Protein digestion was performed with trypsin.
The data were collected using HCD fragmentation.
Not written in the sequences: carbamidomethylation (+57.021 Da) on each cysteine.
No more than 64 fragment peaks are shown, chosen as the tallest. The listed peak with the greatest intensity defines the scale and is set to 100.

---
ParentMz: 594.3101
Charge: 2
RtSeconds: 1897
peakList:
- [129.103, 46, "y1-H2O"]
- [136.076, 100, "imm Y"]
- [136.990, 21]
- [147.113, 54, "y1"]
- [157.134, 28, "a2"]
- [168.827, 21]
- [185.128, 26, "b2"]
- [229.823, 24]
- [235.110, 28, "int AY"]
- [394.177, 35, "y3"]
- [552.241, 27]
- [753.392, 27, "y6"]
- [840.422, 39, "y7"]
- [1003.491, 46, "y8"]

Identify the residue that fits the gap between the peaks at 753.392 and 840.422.
They sit 87.030 apart, and that matches serine (S) (residue mass 87.032).

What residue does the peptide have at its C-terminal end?
It is lysine (K).

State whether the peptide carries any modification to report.
No, none.

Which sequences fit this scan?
{"LAYSFVLSCK": "confident, 99%"}

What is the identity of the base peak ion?
That peak, m/z 136.076, is imm Y: the immonium ion of tyrosine.

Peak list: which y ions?
y1, y3, y6, y7 and y8.